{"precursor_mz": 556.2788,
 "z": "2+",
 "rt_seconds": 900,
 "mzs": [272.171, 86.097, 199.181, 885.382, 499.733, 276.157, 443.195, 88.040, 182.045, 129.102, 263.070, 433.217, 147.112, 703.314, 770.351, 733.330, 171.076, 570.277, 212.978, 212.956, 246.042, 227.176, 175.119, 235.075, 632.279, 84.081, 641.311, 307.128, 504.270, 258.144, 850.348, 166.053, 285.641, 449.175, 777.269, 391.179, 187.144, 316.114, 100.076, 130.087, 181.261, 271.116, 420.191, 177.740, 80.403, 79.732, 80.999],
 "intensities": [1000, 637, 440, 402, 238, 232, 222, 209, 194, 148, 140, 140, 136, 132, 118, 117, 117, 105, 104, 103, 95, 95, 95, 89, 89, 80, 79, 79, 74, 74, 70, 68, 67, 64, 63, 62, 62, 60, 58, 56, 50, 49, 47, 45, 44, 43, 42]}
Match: IIDEAHNSGR (99%)
Elemental formula: C45H74N16O17
Error: +1.1 ppm
Share of listed intensity explained: 43%
Backbone bonds with an ion: 7 of 9
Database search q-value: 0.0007
Source protein: Ethanolamine-phosphate phospho-lyase (ETNPPL, Q5E9S4)
Location: 196-205
Protein's organism: Bos taurus
Observed mass: 1110.543 Da
Residues the ladder does not order: N7-G9
Matched peaks: imm L/I 86.097 | imm D 88.040 | y1 175.119 | a2 199.181 | b2 227.176 | y5^2+ 285.641 | int DEA 316.114 | y4 433.217 | y8^2+ 443.195 | y9^2+ 499.733 | y5 570.277 | y6 641.311 | y7 770.351 | y8 885.382

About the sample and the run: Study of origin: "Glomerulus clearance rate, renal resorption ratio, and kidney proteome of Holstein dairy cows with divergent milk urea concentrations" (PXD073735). Sample from Bos taurus. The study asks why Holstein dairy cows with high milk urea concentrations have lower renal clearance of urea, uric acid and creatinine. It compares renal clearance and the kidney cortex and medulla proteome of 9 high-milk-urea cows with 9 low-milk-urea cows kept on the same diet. Conditions of this sample: strain: German Holstein; material: kidney cortex and medulla; medium: total mixed ration, 15% crude protein. Enzymatic digestion was performed using trypsin. Acquisition was done on Q Exactive HF.